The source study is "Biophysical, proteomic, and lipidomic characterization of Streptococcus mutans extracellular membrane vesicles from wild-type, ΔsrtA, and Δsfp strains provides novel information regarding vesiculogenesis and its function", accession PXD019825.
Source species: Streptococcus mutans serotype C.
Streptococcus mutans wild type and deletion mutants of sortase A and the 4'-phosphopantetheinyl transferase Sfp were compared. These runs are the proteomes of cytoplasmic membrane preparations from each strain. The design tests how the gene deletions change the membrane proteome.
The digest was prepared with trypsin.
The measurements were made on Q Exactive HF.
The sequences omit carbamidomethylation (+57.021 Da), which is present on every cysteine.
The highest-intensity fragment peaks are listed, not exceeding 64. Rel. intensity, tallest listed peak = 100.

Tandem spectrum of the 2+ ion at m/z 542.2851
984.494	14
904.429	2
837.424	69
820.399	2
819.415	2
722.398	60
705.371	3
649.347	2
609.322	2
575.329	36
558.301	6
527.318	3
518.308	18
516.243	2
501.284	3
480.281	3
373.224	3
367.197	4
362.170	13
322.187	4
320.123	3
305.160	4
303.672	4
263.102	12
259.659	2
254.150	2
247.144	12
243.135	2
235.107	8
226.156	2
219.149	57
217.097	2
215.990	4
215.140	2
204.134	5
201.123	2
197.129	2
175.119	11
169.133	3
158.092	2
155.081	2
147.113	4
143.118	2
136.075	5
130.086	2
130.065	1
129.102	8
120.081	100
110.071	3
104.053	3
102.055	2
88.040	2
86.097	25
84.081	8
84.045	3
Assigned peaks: 175.119 y1 +R; 322.187 y2 +F; 518.308 y4 +PV; 259.659 y4²⁺; 575.329 y5 +G; 722.398 y6 +F; 837.424 y7 +D; 984.494 y8 +F; 247.144 b2 +VF; 362.170 b3 +D; 158.092 y1-NH3; 305.160 y2-NH3; 501.284 y4-NH3; 558.301 y5-NH3; 705.371 y6-NH3; 819.415 y7-H2O; 820.399 y7-NH3; 219.149 a2; 155.081 internal-GP; 169.133 internal-PV-CO; 197.129 internal-PV; 235.107 internal-FD-CO; 254.150 internal-GPV; 263.102 internal-FD; 320.123 internal-DFG; 88.040 immonium D; 120.081 immonium F
Suggested sequence: VFDFGPVFR (confidence 99%)
Chemical formula: C54H74N12O12
Monoisotopic mass: 1082.5549 Da
Mass error: +0.7 ppm
Cleavages seen: 7 of 8
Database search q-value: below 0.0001
From protein: Asparagine--tRNA ligase (asnS, Q8DTM2)
Protein positions: 209-217
Protein's organism: Streptococcus mutans
Precursor neutral mass: 1082.556 Da
Residues whose order the peaks leave open: P6-V7